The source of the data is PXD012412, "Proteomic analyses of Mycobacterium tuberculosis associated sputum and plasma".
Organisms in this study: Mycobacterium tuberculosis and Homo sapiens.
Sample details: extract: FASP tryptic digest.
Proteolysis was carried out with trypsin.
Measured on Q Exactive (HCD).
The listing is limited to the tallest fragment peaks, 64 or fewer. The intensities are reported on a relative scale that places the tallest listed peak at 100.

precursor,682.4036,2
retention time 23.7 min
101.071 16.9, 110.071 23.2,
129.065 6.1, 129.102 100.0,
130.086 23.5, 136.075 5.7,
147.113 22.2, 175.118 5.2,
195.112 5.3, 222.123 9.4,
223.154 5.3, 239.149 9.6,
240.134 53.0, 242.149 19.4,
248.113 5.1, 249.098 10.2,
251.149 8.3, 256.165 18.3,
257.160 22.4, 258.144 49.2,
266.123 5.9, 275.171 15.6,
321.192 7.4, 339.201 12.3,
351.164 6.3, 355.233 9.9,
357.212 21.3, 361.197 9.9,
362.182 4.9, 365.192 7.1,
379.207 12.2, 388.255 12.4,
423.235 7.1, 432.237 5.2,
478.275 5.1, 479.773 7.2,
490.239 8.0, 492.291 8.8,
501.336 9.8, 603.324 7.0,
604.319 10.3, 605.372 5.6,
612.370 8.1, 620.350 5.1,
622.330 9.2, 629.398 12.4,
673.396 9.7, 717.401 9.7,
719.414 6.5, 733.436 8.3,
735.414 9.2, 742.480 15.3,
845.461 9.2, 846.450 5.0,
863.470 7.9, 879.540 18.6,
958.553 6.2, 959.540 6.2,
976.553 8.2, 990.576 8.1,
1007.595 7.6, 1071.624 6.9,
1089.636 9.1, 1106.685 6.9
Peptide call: EKVQHIQLLQK [99%]
Modified residues: none
Calculated monoisotopic mass: 1362.7983 Da
Matched intensity: 81%
Bond coverage: 9 of 10
Protein's organism: Homo sapiens
Precursor neutral mass: 1362.793 Da
Order not fixed by the main ion series: E1-K2
Annotation:
101.071 → immonium Q
110.071 → immonium H
129.102 → y1-H2O
130.086 → y1-NH3
147.113 → y1
223.154 → internal HI-CO
240.134 → b2-H2O
242.149 → internal IQ
251.149 → internal HI
257.160 → y2-H2O
258.144 → b2
266.123 → internal QH
275.171 → y2
339.201 → b3-H2O
355.233 → internal IQL
357.212 → b3
365.192 → internal VQH
379.207 → internal QHI
388.255 → y3
423.235 → b7-H2O++
432.237 → b7++
478.275 → internal VQHI
479.773 → b8-H2O++
492.291 → internal HIQL
501.336 → y4
604.319 → b5-H2O
612.370 → y5-NH3
622.330 → b5
629.398 → y5
673.396 → parent-H2O++
717.401 → b6-H2O
735.414 → b6
742.480 → y6
845.461 → b7-H2O
846.450 → b7-NH3
863.470 → b7
879.540 → y7
958.553 → b8-H2O
959.540 → b8-NH3
976.553 → b8
990.576 → y8-NH3
1007.595 → y8
1071.624 → b9-H2O
1089.636 → b9